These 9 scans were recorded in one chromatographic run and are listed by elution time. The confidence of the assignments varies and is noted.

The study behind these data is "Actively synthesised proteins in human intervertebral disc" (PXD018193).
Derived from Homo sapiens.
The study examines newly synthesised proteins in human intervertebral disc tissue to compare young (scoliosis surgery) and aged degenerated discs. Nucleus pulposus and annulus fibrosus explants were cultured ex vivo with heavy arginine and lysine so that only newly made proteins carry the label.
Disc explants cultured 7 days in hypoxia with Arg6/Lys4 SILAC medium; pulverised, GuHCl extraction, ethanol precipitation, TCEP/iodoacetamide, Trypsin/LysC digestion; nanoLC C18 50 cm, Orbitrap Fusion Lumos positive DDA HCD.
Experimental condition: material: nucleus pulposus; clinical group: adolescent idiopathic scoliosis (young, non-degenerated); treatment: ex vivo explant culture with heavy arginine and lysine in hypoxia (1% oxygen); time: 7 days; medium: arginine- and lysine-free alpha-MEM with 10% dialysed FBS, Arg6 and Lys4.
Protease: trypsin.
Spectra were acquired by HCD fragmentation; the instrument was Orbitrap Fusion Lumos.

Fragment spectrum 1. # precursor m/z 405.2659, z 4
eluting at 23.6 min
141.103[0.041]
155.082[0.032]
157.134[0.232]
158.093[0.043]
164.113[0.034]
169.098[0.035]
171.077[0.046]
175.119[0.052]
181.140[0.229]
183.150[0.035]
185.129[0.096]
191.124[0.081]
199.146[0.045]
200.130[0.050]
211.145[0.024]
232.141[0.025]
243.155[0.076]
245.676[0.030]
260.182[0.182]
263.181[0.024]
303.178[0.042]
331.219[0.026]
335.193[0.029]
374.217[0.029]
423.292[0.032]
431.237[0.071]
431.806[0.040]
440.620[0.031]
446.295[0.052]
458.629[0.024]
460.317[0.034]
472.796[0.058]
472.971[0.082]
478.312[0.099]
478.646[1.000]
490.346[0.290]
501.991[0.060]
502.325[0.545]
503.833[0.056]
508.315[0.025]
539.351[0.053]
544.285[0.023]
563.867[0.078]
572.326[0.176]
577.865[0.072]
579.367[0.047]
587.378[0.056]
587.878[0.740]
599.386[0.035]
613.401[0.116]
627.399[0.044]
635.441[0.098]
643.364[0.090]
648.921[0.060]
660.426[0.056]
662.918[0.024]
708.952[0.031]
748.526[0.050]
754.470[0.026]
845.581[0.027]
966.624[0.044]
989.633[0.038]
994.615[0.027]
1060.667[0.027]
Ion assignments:
y1 181.14
y4 490.35
y4^2 245.68
y7^2 431.81
y8^2 460.32
y9^2 503.83
y10^2 539.35
y11^2 587.88
y12^3 446.30
y13^3 478.65
y14^3 502.33
b2 185.13
y1-NH3 164.11
y2-NH3 263.18
y5-NH3 635.44
y6-NH3 748.53
y7-NH3 845.58
y7-NH3^2 423.29
y9-NH3 989.63
y10-NH3 1060.67
y11-NH3^2 579.37
y12-NH3^2 660.43
y13-NH3^2 708.95
a2 157.13
internal-AP-CO 141.10
internal-GP 155.08
internal-AP 169.10
internal-PI-CO 183.15
internal-PI 211.15
internal-PR(+6.02) 260.18
internal-APR(+6.02) 331.22
internal-PR(+6.02)PASG 572.33
Potential peptides: {"IAPR(+6.02)PASGPIR(+6.02)PIVR(+6.02)": "secure, 99%"}
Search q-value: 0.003
Source protein: Large ribosomal subunit protein eL13 (RPL13, P26373)
Position in protein: 46-60
Precursor neutral mass: 1617.034 Da

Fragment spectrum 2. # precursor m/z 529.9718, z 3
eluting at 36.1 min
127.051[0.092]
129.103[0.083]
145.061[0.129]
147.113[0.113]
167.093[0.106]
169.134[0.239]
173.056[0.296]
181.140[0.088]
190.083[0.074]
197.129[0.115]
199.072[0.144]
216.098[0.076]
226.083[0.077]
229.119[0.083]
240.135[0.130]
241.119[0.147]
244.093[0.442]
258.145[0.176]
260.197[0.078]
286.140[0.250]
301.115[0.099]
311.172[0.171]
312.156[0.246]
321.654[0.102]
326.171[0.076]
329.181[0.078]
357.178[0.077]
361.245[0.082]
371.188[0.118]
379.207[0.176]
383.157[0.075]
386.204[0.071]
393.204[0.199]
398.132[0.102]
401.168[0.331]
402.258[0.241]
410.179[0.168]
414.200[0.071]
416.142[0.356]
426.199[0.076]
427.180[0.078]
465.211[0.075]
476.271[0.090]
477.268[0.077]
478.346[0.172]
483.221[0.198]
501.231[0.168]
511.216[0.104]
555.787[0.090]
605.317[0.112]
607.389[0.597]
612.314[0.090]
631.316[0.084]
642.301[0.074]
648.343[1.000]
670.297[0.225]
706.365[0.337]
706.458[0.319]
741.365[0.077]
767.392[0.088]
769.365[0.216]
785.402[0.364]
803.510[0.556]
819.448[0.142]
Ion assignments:
y1 181.14
y4 478.35
y5 607.39
y6 706.46
y7 803.51
y7^2 402.26
b6 648.34
b7 785.40
b7^2 393.20
b10^2 555.79
b6-NH3 631.32
b7-H2O 767.39
internal-AGD 244.09
internal-PVE 326.17
Potential peptides: {"R(+6.02)LEAGDHPVELLAR(+6.02)": "probable, 90%"}
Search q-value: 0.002
Source protein: SPARC (SPARC, P09486)
Position in protein: 205-218
Precursor neutral mass: 1586.894 Da

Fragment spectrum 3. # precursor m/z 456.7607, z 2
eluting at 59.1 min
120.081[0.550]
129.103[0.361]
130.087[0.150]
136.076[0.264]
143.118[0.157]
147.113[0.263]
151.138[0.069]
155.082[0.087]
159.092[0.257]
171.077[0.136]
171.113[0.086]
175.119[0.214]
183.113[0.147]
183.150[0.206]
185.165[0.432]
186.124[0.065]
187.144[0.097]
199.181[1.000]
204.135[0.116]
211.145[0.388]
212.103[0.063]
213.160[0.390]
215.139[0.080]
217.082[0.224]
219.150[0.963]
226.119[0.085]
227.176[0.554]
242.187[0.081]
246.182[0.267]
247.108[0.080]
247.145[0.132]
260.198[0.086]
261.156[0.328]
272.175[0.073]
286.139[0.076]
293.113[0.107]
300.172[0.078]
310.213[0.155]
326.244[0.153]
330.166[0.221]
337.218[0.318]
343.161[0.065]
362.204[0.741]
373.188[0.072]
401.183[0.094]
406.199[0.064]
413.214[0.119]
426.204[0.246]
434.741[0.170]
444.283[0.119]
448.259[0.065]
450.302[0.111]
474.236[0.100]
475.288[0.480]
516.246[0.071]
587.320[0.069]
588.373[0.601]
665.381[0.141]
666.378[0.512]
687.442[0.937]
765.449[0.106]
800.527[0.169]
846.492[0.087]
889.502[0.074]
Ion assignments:
y1 151.14
y2 337.22
y3 450.30
y5 666.38
y6 765.45
b2 247.15
a2 219.15
internal-SEL 330.17
internal-SELW 516.25
imm(F) 120.08
imm(W) 159.09
Potential peptides: {"FVSELWK(+4.03)": "favoured, 65%"}
Precursor neutral mass: 911.507 Da

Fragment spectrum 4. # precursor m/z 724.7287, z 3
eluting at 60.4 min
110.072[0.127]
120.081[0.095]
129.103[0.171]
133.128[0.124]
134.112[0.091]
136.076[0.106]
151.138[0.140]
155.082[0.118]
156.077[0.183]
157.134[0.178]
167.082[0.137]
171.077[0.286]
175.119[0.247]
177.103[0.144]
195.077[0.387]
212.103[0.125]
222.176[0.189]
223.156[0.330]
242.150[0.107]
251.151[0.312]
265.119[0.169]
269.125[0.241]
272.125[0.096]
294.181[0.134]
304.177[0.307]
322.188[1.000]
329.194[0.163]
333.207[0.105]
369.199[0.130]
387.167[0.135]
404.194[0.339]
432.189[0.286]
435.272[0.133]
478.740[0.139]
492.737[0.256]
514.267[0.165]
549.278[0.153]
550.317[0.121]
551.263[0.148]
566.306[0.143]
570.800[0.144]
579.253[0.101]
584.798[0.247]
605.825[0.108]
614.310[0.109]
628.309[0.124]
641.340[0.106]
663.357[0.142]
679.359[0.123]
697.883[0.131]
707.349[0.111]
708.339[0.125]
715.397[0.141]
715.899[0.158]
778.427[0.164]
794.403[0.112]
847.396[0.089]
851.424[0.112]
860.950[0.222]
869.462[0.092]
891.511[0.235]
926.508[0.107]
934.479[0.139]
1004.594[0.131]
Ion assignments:
y1 151.14
y2 222.18
y5 550.32
y6 679.36
y7 778.43
y8 891.51
y9 1004.59
y16^2 869.46
y18^3 663.36
b3 322.19
b4 435.27
b9 934.48
b11^2 584.80
b12^2 641.34
b13^2 697.88
y1-H2O 133.13
y1-NH3 134.11
y3-NH3 333.21
y16-NH3^2 860.95
b3-H2O 304.18
a2 157.13
internal-NGP 269.13
imm(H) 110.07
Potential peptides: {"AIHIQAENGPHLLVEAEQAK(+4.03)": "secure, 99%"}
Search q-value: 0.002
Source protein: Hyaluronan and proteoglycan link protein 1 (HAPLN1, P10915)
Position in protein: 29-48
Precursor neutral mass: 2171.164 Da

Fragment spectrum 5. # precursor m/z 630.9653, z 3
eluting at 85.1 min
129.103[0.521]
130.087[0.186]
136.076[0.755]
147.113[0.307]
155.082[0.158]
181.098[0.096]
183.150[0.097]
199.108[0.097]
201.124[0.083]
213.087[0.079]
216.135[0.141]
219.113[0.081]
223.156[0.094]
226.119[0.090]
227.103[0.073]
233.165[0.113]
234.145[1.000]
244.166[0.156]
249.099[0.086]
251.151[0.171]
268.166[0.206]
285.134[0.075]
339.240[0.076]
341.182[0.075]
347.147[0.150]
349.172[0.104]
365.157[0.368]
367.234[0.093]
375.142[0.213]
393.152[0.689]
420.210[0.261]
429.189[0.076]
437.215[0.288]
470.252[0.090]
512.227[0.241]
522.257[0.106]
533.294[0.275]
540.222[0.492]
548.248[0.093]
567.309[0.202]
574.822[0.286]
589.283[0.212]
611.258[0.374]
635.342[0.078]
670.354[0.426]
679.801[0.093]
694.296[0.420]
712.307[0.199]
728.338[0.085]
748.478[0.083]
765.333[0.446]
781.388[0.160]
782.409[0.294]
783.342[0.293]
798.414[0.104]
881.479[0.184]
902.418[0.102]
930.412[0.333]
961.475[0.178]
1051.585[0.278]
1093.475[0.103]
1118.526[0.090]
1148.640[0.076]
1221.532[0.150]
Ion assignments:
y1 147.11
y2 234.15
y3 349.17
y4 420.21
y5 533.29
y6 670.35
y7 798.41
y8 961.48
b4 393.15
b5 540.22
b6 611.26
b7 712.31
b8 783.34
b9 930.41
b10 1093.48
b11 1221.53
b12^2 679.80
y1-H2O 129.10
y1-NH3 130.09
y2-H2O 216.14
y7-NH3 781.39
b4-H2O 375.14
b7-H2O 694.30
b8-H2O 765.33
a4 365.16
a5 512.23
a9 902.42
internal-FA 219.11
internal-HL-CO 223.16
internal-HL 251.15
internal-HF 285.13
internal-YQH 429.19
internal-HLAD 437.22
imm(Y) 136.08
Potential peptides: {"AN(-17.03)SHFATAFYQHLADSK": "favoured, 70%"}
Precursor neutral mass: 1889.874 Da

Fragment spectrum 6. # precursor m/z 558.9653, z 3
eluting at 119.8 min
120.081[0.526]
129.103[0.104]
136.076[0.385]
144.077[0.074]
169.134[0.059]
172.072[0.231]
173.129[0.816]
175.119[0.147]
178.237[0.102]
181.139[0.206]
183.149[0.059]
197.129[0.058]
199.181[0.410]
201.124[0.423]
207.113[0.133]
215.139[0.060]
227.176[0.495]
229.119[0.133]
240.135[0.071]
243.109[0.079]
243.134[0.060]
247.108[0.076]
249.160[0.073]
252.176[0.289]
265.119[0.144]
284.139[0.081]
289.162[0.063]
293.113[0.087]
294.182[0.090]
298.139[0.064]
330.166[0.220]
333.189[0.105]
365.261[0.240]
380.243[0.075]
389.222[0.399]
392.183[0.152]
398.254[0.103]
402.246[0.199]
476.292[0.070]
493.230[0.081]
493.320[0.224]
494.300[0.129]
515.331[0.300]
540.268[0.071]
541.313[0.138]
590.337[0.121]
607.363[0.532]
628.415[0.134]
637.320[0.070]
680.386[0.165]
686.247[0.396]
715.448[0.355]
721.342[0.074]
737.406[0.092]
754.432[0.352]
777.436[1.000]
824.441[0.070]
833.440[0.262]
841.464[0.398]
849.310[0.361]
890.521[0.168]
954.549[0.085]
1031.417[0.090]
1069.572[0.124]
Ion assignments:
y1 181.14
y2 252.18
y3 365.26
y4 493.32
y5 607.36
y6 754.43
y7 841.46
y8 954.55
y9 1069.57
b2 201.12
b3 330.17
b4 493.23
b6 721.34
y4-NH3 476.29
y5-NH3 590.34
y6-NH3 737.41
y7-NH3 824.44
a2 173.13
internal-LE-CO 215.14
internal-LD 229.12
internal-NQ 243.11
internal-LE 243.13
internal-EY-CO 265.12
internal-EY 293.11
internal-YLD 392.18
imm(F) 120.08
imm(Y) 136.08
Potential peptides: {"SLEYLDLSFNQIAR(+6.02)": "secure, 99%"}
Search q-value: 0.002
Source protein: Lumican (LUM, P51884)
Position in protein: 185-198
Precursor neutral mass: 1673.874 Da

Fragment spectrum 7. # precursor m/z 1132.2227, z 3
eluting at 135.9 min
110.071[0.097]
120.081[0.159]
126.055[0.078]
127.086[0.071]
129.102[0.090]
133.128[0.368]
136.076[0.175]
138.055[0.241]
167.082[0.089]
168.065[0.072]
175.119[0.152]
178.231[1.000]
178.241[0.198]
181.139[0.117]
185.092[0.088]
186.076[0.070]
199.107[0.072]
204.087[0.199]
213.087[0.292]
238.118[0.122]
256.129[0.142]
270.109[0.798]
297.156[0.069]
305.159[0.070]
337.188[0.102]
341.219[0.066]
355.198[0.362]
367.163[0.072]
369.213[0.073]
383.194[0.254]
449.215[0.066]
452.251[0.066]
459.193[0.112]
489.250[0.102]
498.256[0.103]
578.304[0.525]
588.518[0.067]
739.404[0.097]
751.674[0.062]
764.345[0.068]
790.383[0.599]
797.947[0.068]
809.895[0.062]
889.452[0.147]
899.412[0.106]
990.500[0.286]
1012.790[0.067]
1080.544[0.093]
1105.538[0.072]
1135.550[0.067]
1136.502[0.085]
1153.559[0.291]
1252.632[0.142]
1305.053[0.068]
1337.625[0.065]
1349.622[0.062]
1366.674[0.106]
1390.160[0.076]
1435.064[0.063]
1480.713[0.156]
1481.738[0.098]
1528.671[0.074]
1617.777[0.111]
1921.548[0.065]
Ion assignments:
y1 181.14
y4 578.30
y6 790.38
y7 889.45
y8 990.50
y9 1153.56
y10 1252.63
y11 1366.67
y12 1480.71
y13 1617.78
y23^2 1390.16
y9-H2O 1135.55
internal-PSA-H2O 238.12
internal-PSA 256.13
internal-PDG 270.11
internal-GLPS 355.20
internal-LPSA 369.21
internal-PDGL 383.19
internal-PSALE 498.26
imm(H) 110.07
imm(F) 120.08
imm(Y) 136.08
Potential peptides: {"K(+6.02)VPDGLPSALEQLYMEHNNVYTVPDSYFR(+6.02)": "probable, 90%"}
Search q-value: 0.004
Source protein: Fibromodulin (FMOD, Q06828)
Position in protein: 237-265
Precursor neutral mass: 3393.646 Da

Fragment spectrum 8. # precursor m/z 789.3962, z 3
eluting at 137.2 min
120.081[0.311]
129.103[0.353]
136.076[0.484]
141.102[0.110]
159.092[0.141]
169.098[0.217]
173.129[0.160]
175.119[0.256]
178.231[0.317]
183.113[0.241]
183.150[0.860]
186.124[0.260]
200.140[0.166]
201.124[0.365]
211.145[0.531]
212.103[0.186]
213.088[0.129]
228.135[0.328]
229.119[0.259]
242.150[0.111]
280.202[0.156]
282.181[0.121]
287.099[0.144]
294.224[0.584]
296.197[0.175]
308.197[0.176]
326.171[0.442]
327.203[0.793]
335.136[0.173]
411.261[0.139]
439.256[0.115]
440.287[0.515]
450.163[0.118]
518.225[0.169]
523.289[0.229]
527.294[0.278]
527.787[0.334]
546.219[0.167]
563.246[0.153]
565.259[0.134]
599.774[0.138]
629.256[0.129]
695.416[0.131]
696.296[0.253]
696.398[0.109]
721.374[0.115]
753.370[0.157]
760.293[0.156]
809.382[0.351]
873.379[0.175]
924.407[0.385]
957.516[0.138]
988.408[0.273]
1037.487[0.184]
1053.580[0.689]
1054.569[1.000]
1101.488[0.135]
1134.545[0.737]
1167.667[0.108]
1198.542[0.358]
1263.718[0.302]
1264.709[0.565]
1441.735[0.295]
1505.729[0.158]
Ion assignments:
y1 175.12
y4 629.26
y5 760.29
y6 873.38
y7 988.41
y8 1101.49
y9 1198.54
y9^2 599.77
y12 1505.73
y12^2 753.37
b2 229.12
b5 563.25
y4-CH4SO 565.26
y5-CH4SO 696.30
y6-CH4SO 809.38
y7-CH4SO 924.41
y8-CH4SO 1037.49
y9-CH4SO 1134.55
y12-CH4SO 1441.74
y12-CH4SO^2 721.37
b5-NH3 546.22
a2 201.12
internal-DGN 287.10
internal-PPI 308.20
internal-PLD 326.17
internal-GNY 335.14
internal-IPLD 439.26
internal-DGNY 450.16
imm(F) 120.08
imm(Y) 136.08
Potential peptides: {"LDGNYLK(+57.02)PPIPLDLMM(+15.99)C(+57.02)FR": "favoured, 70%"}
Precursor neutral mass: 2365.167 Da

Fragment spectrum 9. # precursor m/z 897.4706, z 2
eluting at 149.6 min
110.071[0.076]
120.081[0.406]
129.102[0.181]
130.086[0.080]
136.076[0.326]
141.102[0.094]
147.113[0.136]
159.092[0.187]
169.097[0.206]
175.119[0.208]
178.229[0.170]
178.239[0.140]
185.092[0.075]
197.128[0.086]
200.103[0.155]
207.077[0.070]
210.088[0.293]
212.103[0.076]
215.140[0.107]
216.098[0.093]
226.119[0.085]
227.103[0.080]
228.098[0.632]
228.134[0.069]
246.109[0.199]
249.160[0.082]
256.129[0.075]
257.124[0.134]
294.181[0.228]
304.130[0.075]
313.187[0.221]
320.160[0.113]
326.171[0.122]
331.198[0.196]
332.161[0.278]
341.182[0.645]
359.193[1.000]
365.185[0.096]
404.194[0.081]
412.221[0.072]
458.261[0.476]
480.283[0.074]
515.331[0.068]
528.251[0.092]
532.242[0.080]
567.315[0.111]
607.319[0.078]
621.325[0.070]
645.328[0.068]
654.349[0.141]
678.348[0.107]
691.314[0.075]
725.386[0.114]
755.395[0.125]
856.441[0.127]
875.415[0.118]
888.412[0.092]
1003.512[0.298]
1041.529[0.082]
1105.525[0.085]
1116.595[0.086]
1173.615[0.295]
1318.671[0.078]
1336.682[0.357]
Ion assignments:
y1 147.11
y2 294.18
y4 480.28
y5 567.32
y6 654.35
y7 755.40
y8 856.44
y9 1003.51
y10 1116.60
y11 1173.62
y12 1336.68
b2 246.11
b3 359.19
b4 458.26
b5 621.33
b6 678.35
y1-H2O 129.10
y1-NH3 130.09
y12-H2O 1318.67
b2-H2O 228.10
b3-H2O 341.18
a3 331.20
internal-TL-H2O 197.13
internal-TL 215.14
internal-VYG 320.16
imm(F) 120.08
imm(Y) 136.08
Potential peptides: {"(+43.01)-TTLVYGIFTTSSSVFK": "probable, 90%"}
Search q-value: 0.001
Source protein: Semaphorin-3C (SEMA3C, Q99985)
Position in protein: 318-333
Precursor neutral mass: 1792.927 Da